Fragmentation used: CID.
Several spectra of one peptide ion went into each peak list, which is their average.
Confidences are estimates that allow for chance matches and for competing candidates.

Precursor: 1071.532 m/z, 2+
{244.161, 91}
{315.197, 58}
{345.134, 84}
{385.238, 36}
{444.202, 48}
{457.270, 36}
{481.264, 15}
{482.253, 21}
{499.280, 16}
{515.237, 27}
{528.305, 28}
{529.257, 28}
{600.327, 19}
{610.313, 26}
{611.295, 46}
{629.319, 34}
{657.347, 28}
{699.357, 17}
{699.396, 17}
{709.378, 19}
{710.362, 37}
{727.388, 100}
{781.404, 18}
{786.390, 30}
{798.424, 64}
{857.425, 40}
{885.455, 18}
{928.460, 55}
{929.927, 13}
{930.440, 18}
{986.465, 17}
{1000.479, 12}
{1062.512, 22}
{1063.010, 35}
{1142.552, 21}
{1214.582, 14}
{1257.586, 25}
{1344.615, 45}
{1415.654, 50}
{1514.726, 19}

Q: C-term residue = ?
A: Residue: lysine (K).

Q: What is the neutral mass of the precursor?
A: Computed: 2141.049 Da. Method: (m/z − 1.00728) × 2.

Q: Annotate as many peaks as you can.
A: 244.161 y2 +PK, 315.197 y3 +A, 457.270 y5 +AA, 528.305 y6 +A, 657.347 y7 +E, 786.390 y8 +E, 857.425 y9 +A, 928.460 y10 +A, 1142.552 y12 +DV, 1257.586 y13 +D, 1344.615 y14 +S, 1415.654 y15 +A, 1514.726 y16 +V, 929.927 y19^2 +TNE, 986.465 y20^2 +L, 385.238 b4, 499.280 b5 +N, 727.388 b7 +EV, 798.424 b8 +A, 885.455 b9 +S, 1000.479 b10 +D, 1214.582 b12 +DV, 481.264 b5-H2O, 482.253 b5-NH3, 610.313 b6-H2O, 611.295 b6-NH3, 709.378 b7-H2O, 710.362 b7-NH3, 781.404 b8-NH3, 699.396 a7, 1062.512 parent-H2O^2, 1063.010 parent-NH3^2, 345.134 int. TNE, 444.202 int. TNEV, 930.440 y19^2+i

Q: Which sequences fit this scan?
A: VALTNEVASDDVAAEEAAAAPK
Match probability: 99%

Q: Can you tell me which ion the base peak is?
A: For m/z 727.388, the assignment is b7: the first 7 residues (VALTNEV), charge 1+.

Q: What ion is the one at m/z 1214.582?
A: It is b12 at m/z 1214.582: the first 12 residues (VALTNEVASDDV), charge 1+.

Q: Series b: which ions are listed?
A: b4, b5, b7, b8, b9, b10 and b12.